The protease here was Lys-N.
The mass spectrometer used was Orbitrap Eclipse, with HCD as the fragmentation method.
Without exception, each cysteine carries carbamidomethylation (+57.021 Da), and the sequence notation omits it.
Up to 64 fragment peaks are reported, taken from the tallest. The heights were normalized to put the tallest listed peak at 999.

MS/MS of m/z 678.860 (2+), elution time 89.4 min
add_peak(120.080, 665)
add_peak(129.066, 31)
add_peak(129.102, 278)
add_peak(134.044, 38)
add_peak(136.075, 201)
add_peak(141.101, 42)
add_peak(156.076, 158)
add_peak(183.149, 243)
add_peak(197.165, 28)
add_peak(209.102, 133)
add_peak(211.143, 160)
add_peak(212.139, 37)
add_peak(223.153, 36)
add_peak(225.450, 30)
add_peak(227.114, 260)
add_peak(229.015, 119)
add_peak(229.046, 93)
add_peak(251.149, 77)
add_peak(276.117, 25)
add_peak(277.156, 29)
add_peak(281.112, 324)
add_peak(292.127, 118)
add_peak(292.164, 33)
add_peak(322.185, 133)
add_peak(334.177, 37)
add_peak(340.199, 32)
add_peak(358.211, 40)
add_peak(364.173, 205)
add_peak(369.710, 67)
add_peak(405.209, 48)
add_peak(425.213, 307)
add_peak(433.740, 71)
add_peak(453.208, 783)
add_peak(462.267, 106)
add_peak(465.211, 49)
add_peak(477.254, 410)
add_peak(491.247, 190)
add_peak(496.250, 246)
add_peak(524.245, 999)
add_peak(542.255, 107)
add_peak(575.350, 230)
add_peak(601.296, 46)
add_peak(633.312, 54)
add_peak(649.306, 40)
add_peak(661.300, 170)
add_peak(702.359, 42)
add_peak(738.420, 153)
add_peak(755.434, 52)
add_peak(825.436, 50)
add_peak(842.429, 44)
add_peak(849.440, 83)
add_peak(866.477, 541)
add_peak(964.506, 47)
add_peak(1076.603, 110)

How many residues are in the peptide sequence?
It contains 11 residues.

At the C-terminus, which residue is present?
Aspartate (D).

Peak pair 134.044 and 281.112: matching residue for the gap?
With a residue mass of 147.068, phenylalanine (F) matches the gap of 147.068.

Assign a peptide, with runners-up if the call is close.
{"KYAVLYQPLFD": "99%"}

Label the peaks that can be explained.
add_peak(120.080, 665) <imm. F>
add_peak(129.066, 31) <unknown>
add_peak(129.102, 278) <unknown>
add_peak(134.044, 38) <y1>
add_peak(136.075, 201) <imm. Y>
add_peak(141.101, 42) <unknown>
add_peak(156.076, 158) <unknown>
add_peak(183.149, 243) <unknown>
add_peak(197.165, 28) <unknown>
add_peak(209.102, 133) <unknown>
add_peak(211.143, 160) <unknown>
add_peak(212.139, 37) <unknown>
add_peak(223.153, 36) <unknown>
add_peak(225.450, 30) <unknown>
add_peak(227.114, 260) <unknown>
add_peak(229.015, 119) <unknown>
add_peak(229.046, 93) <unknown>
add_peak(251.149, 77) <unknown>
add_peak(276.117, 25) <unknown>
add_peak(277.156, 29) <unknown>
add_peak(281.112, 324) <y2>
add_peak(292.127, 118) <unknown>
add_peak(292.164, 33) <b2>
add_peak(322.185, 133) <unknown>
add_peak(334.177, 37) <unknown>
add_peak(340.199, 32) <unknown>
add_peak(358.211, 40) <int(PLF)>
add_peak(364.173, 205) <unknown>
add_peak(369.710, 67) <b6^2+>
add_peak(405.209, 48) <int(LYQ)>
add_peak(425.213, 307) <unknown>
add_peak(433.740, 71) <b7^2+>
add_peak(453.208, 783) <unknown>
add_peak(462.267, 106) <b4>
add_peak(465.211, 49) <unknown>
add_peak(477.254, 410) <unknown>
add_peak(491.247, 190) <y4>
add_peak(496.250, 246) <unknown>
add_peak(524.245, 999) <unknown>
add_peak(542.255, 107) <unknown>
add_peak(575.350, 230) <b5>
add_peak(601.296, 46) <y5-18>
add_peak(633.312, 54) <unknown>
add_peak(649.306, 40) <unknown>
add_peak(661.300, 170) <unknown>
add_peak(702.359, 42) <unknown>
add_peak(738.420, 153) <b6>
add_peak(755.434, 52) <unknown>
add_peak(825.436, 50) <unknown>
add_peak(842.429, 44) <unknown>
add_peak(849.440, 83) <b7-17>
add_peak(866.477, 541) <b7>
add_peak(964.506, 47) <unknown>
add_peak(1076.603, 110) <b9>

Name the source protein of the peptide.
Nucleosome assembly protein 1-like 1 (NAP1L1, P55209), residues 105 to 115.

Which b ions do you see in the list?
b2, b4, b5, b6, b7 and b9.

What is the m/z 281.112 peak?
You are looking at y2 at m/z 281.112, which corresponds to the last 2 residues (FD), charge 1+.